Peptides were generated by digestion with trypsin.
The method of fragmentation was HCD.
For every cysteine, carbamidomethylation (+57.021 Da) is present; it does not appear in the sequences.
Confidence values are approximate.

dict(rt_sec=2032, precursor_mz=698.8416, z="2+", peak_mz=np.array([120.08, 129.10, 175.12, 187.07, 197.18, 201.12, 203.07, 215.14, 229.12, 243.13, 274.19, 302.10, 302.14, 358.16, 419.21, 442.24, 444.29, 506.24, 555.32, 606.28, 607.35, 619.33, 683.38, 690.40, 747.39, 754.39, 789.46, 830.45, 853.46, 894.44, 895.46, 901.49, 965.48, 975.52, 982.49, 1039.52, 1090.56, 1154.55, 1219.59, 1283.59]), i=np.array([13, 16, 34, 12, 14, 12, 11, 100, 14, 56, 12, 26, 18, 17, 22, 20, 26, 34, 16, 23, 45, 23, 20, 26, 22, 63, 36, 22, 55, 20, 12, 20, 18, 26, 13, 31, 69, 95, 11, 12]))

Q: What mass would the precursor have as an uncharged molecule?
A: From (m/z − 1.00728) × 2 we get 1395.669 Da.

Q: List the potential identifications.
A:
1) LEDGEVM[Oxidation]YGLVR (prob. 0.99)

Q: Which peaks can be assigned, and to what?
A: 175.12: y1 +R | 274.19: y2 +V | 444.29: y4 +GL | 607.35: y5 +Y | 754.39: y6 +M[Oxidation] | 853.46: y7 +V | 982.49: y8 +E | 1039.52: y9 +G | 1154.55: y10 +D | 1283.59: y11 +E | 243.13: b2 +LE | 358.16: b3 +D | 789.46: y7-CH4SO | 965.48: y8-NH3 | 975.52: y9-CH4SO | 1090.56: y10-CH4SO | 1219.59: y11-CH4SO | 215.14: a2 | 187.07: int GE | 201.12: int EV-CO | 229.12: int EV | 302.10: int EDG